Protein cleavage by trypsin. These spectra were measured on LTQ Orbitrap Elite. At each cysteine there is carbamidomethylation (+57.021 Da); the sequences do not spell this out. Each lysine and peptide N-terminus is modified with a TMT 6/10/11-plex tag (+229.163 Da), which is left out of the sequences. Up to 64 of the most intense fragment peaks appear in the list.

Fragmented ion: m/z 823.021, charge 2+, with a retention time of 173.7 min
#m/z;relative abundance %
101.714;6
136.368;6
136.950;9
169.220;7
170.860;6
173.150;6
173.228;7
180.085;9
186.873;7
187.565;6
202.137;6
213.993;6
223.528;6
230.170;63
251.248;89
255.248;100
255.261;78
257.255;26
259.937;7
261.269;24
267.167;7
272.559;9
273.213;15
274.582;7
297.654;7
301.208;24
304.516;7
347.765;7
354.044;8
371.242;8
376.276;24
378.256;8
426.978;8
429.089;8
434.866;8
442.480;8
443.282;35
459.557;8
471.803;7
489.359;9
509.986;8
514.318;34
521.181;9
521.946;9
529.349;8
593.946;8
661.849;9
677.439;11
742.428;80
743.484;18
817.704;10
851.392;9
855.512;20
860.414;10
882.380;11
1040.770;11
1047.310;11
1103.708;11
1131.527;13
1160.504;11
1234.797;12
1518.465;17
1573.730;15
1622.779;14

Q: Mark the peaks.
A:
  376.276 y1+
  489.359 y2+
  677.439 y4+
  301.208 b1+
  443.282 b3+
  514.318 b4+
  742.428 b6+
  855.512 b7+
  273.213 a1+
  230.170 whole tag

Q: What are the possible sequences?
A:
  AAAALDLLTSLK, confident

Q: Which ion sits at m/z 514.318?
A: The ion observed at m/z 514.318 is b4+. It represents the first 4 residues (AAAA), charge 1+.

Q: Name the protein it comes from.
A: Probable imidazolonepropionase (A0A3Q2FY18), residues 128 to 139.

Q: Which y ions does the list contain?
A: y1, y2 and y4.

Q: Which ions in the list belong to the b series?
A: b1, b3, b4, b6 and b7.